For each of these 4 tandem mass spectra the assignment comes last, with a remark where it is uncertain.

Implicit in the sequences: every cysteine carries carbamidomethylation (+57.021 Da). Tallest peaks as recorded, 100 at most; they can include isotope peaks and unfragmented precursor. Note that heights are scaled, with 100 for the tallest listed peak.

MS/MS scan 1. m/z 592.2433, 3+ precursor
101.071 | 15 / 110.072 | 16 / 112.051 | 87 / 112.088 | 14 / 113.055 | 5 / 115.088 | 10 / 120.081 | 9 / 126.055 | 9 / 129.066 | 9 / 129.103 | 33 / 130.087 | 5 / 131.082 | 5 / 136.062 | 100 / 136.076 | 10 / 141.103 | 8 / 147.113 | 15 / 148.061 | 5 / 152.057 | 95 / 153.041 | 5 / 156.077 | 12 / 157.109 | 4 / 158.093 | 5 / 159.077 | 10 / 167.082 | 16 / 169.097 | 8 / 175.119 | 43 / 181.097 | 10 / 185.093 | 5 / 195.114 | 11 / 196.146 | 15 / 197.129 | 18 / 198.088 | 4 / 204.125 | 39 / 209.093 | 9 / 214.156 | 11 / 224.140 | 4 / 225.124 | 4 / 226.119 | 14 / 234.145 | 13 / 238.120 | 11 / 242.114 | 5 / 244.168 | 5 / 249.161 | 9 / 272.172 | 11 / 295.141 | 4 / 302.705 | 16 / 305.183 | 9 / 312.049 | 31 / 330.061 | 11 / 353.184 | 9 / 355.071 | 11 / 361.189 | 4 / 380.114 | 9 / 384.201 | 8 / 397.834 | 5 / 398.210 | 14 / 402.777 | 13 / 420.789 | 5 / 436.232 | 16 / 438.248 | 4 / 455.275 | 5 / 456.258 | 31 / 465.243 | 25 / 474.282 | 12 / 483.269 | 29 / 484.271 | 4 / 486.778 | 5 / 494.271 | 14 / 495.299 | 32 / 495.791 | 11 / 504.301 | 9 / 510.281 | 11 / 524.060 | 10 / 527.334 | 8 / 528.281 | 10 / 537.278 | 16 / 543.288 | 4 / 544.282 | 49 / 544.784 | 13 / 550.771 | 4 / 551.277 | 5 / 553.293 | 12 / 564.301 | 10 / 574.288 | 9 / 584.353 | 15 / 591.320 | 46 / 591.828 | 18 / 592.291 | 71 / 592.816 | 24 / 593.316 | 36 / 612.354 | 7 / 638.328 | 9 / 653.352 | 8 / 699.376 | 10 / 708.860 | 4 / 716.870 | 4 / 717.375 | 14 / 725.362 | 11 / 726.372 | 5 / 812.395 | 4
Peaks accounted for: 101.07 -> immonium Q; 112.09 -> immonium R-NH3; 120.08 -> immonium F; 157.11 -> y1-H2O; 158.09 -> y1-NH3; 175.12 -> y1; 384.20 -> b4-H3PO4; 436.23 -> y4; 483.27 -> b5-H3PO4; 484.27 -> b5-H3PO4 iso1; 537.28 -> y5; 638.33 -> y6; 725.36 -> y7; 726.37 -> y7 iso1; 812.40 -> y8
First choice: RAS(+79.97)SVS(+79.97)SQSSTTGGFR
How sure: 0.30
Also possible: RAS(+79.97)SVSS(+79.97)QSSTTGGFR 0.25; RASS(+79.97)VS(+79.97)SQSSTTGGFR 0.10; RASS(+79.97)VSS(+79.97)QSSTTGGFR 0.10
These differ only in where the modification sits.

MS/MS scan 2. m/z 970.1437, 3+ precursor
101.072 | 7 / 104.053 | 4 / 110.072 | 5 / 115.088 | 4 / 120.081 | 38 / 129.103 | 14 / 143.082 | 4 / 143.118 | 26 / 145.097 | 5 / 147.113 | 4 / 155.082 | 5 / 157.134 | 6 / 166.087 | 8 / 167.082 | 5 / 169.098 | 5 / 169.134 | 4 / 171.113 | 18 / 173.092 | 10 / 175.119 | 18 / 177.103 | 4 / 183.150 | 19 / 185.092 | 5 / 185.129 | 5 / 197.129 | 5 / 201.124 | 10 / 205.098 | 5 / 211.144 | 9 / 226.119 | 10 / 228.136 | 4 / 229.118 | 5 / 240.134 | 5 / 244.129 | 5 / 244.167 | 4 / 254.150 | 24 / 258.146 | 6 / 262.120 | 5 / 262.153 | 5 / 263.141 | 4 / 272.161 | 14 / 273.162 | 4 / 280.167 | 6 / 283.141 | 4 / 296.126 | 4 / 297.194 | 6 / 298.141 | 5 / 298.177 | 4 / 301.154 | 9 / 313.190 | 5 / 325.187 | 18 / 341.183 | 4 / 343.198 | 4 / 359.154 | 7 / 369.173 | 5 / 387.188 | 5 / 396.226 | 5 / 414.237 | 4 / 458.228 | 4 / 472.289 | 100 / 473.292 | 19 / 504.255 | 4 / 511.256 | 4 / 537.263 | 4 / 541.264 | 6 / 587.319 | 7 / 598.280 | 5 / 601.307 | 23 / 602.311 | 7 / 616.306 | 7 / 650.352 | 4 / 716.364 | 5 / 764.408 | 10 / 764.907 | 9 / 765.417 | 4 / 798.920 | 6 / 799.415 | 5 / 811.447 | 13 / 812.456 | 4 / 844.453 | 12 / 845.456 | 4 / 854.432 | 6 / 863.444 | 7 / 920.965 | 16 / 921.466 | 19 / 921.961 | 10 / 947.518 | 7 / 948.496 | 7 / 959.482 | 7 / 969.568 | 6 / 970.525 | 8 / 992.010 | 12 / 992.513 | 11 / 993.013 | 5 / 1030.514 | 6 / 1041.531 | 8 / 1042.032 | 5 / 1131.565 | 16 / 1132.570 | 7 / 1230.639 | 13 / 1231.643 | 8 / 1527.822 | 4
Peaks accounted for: 115.09 -> int. AA-CO; 143.08 -> int. AA; 143.12 -> a2; 145.10 -> int. TA-CO; 155.08 -> int. TA-H2O; 167.08 -> int. PS-H2O; 171.11 -> b2; 173.09 -> int. TA; 175.12 -> y1; 183.15 -> int. PL-CO; 185.09 -> int. PS; 201.12 -> int. SL; 211.14 -> int. PL; 228.14 -> y4-NH3^2; 240.13 -> int. KE-H2O; 244.13 -> int. DK; 244.17 -> a3; 254.15 -> b3-H2O; 258.15 -> int. KE; 262.15 -> y2; 272.16 -> b3; 273.16 -> b3 iso1; 280.17 -> int. PSI-H2O; 298.18 -> int. PSI; 325.19 -> b4-H2O; 343.20 -> b4; 359.15 -> int. TAAD; 387.19 -> int. ADSL; 396.23 -> b5-H2O; 414.24 -> b5; 472.29 -> y4; 473.29 -> y4 iso1; 511.26 -> b6-H2O; 587.32 -> y5; 598.28 -> b7-H2O; 716.36 -> y6; 764.41 -> y14^2; 764.91 -> y14^2 iso1; 798.92 -> y15-H3PO4^2; 799.42 -> y15-H3PO4^2 iso1; 844.45 -> y7; 845.46 -> y7 iso1; 863.44 -> y16-H3PO4^2; 948.50 -> y18-H3PO4^2; 959.48 -> y8; 992.01 -> y19-H3PO4^2; 992.51 -> y19-H3PO4^2 iso1; 993.01 -> y19-H3PO4^2 iso2; 1030.51 -> y9; 1041.53 -> y20-H3PO4^2; 1042.03 -> y20-H3PO4^2 iso1; 1131.57 -> y10; 1132.57 -> y10 iso1; 1230.64 -> y11; 1231.64 -> y11 iso1; 1527.82 -> y14
First choice: GLTAADSLVSGLES(+79.97)PSIVTADKEDPLSR
How sure: 0.99
Calculated monoisotopic mass: 2907.4114 Da | Matched intensity: 63%

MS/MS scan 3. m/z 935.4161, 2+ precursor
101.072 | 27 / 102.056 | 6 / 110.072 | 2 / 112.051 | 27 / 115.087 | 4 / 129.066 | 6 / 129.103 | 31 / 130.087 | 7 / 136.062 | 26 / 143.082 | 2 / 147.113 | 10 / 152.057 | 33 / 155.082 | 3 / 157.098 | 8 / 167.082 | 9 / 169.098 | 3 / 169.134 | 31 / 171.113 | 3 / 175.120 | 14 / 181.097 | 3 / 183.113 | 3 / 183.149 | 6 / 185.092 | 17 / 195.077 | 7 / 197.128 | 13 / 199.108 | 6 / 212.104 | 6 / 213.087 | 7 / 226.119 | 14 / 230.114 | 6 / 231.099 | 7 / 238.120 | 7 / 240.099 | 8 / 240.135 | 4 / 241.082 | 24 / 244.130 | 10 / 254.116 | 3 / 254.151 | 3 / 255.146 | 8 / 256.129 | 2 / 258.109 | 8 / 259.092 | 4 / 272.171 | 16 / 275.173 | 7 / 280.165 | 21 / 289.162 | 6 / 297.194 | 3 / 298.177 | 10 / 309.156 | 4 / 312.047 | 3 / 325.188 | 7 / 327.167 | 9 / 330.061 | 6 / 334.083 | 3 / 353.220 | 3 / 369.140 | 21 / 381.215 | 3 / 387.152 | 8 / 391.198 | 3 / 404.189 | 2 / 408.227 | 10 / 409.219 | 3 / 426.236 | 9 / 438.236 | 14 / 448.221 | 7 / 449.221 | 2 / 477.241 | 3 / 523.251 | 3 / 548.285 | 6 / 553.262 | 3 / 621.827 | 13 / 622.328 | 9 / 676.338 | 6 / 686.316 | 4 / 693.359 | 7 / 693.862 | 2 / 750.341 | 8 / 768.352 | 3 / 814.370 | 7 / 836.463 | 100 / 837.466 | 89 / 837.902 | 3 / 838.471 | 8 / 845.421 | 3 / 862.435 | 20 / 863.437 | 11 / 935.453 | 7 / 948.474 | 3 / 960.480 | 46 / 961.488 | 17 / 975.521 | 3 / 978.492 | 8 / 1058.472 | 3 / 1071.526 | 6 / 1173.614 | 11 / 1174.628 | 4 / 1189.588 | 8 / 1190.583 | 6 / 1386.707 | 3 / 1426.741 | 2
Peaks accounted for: 101.07 -> immonium Q; 102.06 -> a1; 129.10 -> y1-H2O; 130.09 -> y1-NH3; 147.11 -> y1; 231.10 -> a2; 241.08 -> b2-H2O; 259.09 -> b2; 275.17 -> y3; 280.17 -> int. PIS-H2O; 298.18 -> int. PIS; 325.19 -> int. QPV; 369.14 -> b3-H2O; 387.15 -> b3; 426.24 -> int. QPIS; 438.24 -> y4; 553.26 -> y5; 693.36 -> y13-H3PO4^2; 693.86 -> y13-H3PO4^2 iso1; 750.34 -> y7-H2O; 768.35 -> y7; 960.48 -> y9-H2O; 961.49 -> y9-H2O iso1; 978.49 -> y9; 1189.59 -> y11-H3PO4; 1190.58 -> y11-H3PO4 iso1
First choice: EEQPVT(+79.97)QPISQDYGAK
How sure: 0.55
Also possible: EEQPVTQPIS(+79.97)QDYGAK 0.45
These differ only in where the modification sits.

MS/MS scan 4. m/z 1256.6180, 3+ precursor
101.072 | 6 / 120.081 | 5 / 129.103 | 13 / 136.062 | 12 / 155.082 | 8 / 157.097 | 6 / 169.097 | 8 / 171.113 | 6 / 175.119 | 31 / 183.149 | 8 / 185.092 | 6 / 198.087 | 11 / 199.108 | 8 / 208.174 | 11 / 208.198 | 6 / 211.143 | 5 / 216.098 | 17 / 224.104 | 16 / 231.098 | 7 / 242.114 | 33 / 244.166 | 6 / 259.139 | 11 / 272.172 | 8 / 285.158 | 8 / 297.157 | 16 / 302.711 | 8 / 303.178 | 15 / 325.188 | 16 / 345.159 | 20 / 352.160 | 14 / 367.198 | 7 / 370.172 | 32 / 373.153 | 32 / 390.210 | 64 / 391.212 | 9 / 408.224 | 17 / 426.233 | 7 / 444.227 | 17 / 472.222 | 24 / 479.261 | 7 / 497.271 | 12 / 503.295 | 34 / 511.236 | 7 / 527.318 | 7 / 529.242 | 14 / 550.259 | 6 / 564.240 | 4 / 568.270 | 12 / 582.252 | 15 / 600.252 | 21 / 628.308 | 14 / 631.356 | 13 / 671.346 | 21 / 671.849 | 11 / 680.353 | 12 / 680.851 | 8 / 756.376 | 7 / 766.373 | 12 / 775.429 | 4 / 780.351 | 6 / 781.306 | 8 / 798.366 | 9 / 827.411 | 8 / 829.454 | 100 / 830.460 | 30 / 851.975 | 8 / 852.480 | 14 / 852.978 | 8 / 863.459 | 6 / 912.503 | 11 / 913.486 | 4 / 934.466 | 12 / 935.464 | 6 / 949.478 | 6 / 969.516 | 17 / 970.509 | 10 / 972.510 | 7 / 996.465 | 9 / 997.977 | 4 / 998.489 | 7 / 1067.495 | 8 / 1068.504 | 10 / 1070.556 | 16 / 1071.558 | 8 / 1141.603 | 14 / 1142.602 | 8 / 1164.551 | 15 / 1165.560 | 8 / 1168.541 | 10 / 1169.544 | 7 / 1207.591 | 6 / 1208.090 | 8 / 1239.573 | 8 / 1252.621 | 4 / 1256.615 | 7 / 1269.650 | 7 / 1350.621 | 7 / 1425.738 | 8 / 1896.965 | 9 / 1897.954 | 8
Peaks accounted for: 101.07 -> immonium Q; 175.12 -> y1; 224.10 -> int. PGS-H2O; 231.10 -> b2; 242.11 -> int. PGS; 285.16 -> int. GVQ; 303.18 -> y2; 325.19 -> int. PIN; 345.16 -> int. GMVG; 367.20 -> int. PTPA; 370.17 -> int. PGSQ; 373.15 -> int. PSGM; 390.21 -> y3; 391.21 -> y3 iso1; 426.23 -> int. PINT; 472.22 -> int. PSGMV; 497.27 -> int. PINTA; 503.30 -> y4; 529.24 -> int. PSGMVG; 568.27 -> int. PGSQPT; 582.25 -> b6-H2O; 631.36 -> y5; 780.35 -> b8-H2O; 798.37 -> b8; 829.45 -> y7; 830.46 -> y7 iso1; 969.52 -> y9-H3PO4; 996.47 -> b10; 997.98 -> y19^2; 1067.50 -> y9; 1068.50 -> y9 iso1; 1070.56 -> y10-H3PO4; 1071.56 -> y10-H3PO4 iso1; 1141.60 -> y11-H3PO4; 1142.60 -> y11-H3PO4 iso1; 1164.55 -> b12; 1165.56 -> b12 iso1; 1168.54 -> y10; 1169.54 -> y10 iso1; 1239.57 -> y11; 1256.62 -> precursor^3; 1269.65 -> y12-H3PO4; 1350.62 -> y12-NH3; 1425.74 -> y14-H3PO4; 1896.97 -> y19-H3PO4; 1897.95 -> y19-H3PO4 iso1
First choice: TEPGSQPTPTPAPINTAIPSGMVGVQATGT(+79.97)PTQISQR
How sure: 0.99
Calculated monoisotopic mass: 3766.8237 Da | Matched intensity: 60%

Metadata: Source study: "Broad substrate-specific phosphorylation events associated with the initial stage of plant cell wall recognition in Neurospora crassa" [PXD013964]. Taxon: Neurospora crassa. Protein digestion was performed with trypsin. The measurements were made on Q Exactive.